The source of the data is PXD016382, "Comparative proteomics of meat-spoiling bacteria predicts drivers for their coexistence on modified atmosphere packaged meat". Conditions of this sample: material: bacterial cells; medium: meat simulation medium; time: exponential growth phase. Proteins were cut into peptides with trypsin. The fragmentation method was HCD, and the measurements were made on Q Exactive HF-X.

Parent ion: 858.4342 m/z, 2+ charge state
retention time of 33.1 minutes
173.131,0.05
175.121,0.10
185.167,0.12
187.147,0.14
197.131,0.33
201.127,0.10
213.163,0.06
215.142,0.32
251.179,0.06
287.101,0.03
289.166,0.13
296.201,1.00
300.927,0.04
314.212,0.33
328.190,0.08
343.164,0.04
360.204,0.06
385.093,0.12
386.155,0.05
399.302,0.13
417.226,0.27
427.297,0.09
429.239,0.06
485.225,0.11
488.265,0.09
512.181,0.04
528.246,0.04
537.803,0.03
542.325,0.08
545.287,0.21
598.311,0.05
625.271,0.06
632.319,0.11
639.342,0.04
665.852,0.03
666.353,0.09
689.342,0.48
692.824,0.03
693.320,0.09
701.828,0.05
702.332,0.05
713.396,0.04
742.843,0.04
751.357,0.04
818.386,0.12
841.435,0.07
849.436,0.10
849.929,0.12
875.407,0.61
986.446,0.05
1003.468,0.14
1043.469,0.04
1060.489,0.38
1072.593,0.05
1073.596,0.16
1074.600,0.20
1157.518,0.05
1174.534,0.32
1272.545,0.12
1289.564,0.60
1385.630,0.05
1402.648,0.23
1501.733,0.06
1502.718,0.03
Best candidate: ITVIDNGQGEGSGAGANR - 99%
Mods: none; Molecular formula: C68H114N24O28; Cleavages seen: 16 of 17
Matched peaks:
TV-CO internal: 173.131
y1+: 175.121
VI-CO internal: 185.167
a2+: 187.147
b2-H2O+: 197.131
TV internal: 201.127
VI internal: 213.163
b2+: 215.142
DNG internal: 287.101
y2+: 289.166
b3-H2O+: 296.201
b3+: 314.212
VID internal: 328.190
IDN internal: 343.164
y3+: 360.204
a4+: 399.302
y4+: 417.226
b4+: 427.297
TVID internal: 429.239
y5+: 488.265
b5+: 542.325
y6+: 545.287
y7+: 632.319
b6-NH3+: 639.342
y8+: 689.342
y15-H2O++: 692.824
y15-NH3++: 693.320
y15++: 701.828
y15++ iso1: 702.332
b7+: 713.396
y16-NH3++: 742.843
y16++: 751.357
y9+: 818.386
y10+: 875.407
y11-NH3+: 986.446
y11+: 1003.468
y12-NH3+: 1043.469
y12+: 1060.489
y13-NH3+: 1157.518
y13+: 1174.534
y14-NH3+: 1272.545
y14+: 1289.564
y15-NH3+: 1385.630
y15+: 1402.648